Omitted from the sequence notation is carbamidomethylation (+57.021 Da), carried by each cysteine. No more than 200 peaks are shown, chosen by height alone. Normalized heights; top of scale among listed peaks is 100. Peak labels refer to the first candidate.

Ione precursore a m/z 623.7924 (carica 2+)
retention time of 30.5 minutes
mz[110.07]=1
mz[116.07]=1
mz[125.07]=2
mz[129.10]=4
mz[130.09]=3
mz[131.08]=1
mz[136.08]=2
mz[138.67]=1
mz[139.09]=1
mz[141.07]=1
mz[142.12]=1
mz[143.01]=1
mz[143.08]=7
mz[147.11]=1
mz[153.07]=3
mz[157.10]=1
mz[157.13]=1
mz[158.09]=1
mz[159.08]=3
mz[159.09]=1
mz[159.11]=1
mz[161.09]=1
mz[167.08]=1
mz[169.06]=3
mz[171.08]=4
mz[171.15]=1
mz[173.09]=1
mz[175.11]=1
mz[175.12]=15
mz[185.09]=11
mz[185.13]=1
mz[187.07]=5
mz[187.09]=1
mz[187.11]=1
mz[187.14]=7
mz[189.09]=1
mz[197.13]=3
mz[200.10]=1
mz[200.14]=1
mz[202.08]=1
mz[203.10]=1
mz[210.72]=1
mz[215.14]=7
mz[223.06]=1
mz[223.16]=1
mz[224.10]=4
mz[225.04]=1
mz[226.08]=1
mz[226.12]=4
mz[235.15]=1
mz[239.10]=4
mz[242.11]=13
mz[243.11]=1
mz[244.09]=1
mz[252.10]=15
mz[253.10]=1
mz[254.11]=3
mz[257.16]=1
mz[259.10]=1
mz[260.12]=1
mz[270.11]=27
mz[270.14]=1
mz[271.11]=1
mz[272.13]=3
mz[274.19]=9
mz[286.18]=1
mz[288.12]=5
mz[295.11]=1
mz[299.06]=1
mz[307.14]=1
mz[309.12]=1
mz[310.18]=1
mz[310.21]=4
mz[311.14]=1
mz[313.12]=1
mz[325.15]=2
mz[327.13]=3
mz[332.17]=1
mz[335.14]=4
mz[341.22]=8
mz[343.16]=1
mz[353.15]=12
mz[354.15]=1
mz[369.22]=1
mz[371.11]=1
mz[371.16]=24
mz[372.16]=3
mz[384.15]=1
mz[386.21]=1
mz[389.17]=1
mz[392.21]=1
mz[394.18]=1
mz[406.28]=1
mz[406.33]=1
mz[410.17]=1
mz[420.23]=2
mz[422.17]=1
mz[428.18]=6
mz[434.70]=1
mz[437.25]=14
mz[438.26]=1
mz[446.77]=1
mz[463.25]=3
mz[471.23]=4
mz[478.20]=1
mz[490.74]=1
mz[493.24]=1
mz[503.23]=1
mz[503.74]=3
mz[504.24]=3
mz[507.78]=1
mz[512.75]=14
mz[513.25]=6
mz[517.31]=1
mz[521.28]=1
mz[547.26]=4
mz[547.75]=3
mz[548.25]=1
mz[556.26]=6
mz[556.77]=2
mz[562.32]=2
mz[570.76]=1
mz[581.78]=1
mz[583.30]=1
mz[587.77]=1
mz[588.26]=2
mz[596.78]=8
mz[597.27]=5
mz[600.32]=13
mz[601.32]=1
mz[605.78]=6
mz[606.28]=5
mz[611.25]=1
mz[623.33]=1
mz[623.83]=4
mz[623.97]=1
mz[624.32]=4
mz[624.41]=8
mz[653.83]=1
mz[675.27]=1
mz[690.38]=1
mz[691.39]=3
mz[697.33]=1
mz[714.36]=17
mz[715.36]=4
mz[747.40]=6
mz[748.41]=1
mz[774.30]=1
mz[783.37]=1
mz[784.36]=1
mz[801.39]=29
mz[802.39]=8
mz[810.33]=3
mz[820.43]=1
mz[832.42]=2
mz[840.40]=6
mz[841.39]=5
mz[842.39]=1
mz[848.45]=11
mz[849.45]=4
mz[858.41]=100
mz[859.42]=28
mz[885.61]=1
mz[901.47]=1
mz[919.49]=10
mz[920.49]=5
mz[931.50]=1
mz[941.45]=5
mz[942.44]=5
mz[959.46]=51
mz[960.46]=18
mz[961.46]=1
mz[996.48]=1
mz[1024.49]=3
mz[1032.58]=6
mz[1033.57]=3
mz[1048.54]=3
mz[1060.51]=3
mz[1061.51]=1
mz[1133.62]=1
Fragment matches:
175.12  y1
274.19  y2
437.25  y3
600.32  y4
714.36  y5
801.39  y6
858.41  y7
959.46  y8
1060.51  y9
187.07  b2
288.12  b3
389.17  b4
810.33  b8
158.09  y1-NH3
257.16  y2-NH3
420.23  y3-NH3
697.33  y5-NH3
783.37  y6-H2O
784.36  y6-NH3
840.40  y7-H2O
941.45  y8-H2O
942.44  y8-NH3
471.23  y8-H2O++
169.06  b2-H2O
270.11  b3-H2O
371.16  b4-H2O
428.18  b5-H2O
159.08  a2
260.12  a3
161.09  int. ST-CO
171.08  int. ST-H2O
175.11  int. TT-CO
185.09  int. TT-H2O
189.09  int. ST
202.08  int. SN
203.10  int. TT
259.10  int. GSN
327.13  int. YY
422.17  int. GSNY
136.08  Y immonium
271.11  b3-H2O isotope
372.16  b4-H2O isotope
438.26  y3 isotope
601.32  y4 isotope
715.36  y5 isotope
802.39  y6 isotope
859.42  y7 isotope
960.46  y8 isotope
961.46  y8 2nd isotope
Sequence: [+42.0106]-GSTTGSNYYVR
Probability correct: 0.99
Alternatives: -
Modified residues: acetylation on the N-terminus
Chemical formula: C53H79N15O20
Theoretical neutral mass: 1245.5626 Da
Protein: 26S proteasome regulatory subunit 6B (PSMC4, P43686)
Measured neutral mass: 1245.570 Da

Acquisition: Species: Homo sapiens. Fragmentation: HCD.